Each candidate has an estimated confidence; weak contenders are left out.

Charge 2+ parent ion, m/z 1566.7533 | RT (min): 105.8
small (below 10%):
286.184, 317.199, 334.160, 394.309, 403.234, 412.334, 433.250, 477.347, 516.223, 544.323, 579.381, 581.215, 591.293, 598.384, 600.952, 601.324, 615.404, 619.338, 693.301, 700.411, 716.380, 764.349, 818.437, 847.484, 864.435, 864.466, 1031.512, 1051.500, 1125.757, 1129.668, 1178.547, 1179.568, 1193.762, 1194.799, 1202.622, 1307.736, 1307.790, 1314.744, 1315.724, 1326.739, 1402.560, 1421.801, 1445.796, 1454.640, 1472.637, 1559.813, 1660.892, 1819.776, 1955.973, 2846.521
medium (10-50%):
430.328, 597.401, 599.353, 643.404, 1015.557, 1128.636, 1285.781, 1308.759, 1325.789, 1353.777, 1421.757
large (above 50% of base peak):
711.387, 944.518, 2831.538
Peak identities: 403.234 -> y3 +IDR | 599.353 -> y5 +PV | 700.411 -> y6 +T | 847.484 -> y7 +F | 944.518 -> y8 +P | 1015.557 -> y9 +A | 1128.636 -> y10 +L | 1314.744 -> y12 +SV | 1445.796 -> y13 +M | 1559.813 -> y14 +N | 1660.892 -> y15 +T | 433.250 -> b4 | 1178.547 -> b10 | 1472.637 -> b12 +MY | 601.324 -> b5-H2O | 1031.512 -> b9-H2O | 1454.640 -> b12-H2O
Rank 1: TLAFWLMDAEMYTNMSVLAPFTPVIDR
Est. probability: 99%
Modifications: none | Monoisotopic mass: 3131.5170 Da | Bond coverage: 13 of 26 | From protein: 1,4-alpha-glucan branching enzyme (Gbe1, A0A0G2JTB2) | Residues: 489-515 | Organism: Rattus norvegicus | Observed mass: 3131.492 Da | Order not shown by the fragments: T1-F4, W5-E10, M11-Y12, S16-V17, P23-V24, I25-R27

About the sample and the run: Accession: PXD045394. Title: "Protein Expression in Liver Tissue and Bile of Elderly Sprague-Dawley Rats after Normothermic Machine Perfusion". The sample originates from Rattus norvegicus. Experimental condition: strain: Sprague-Dawley; material: liver tissue. Digestion protease: trypsin. MS instrument: impact II.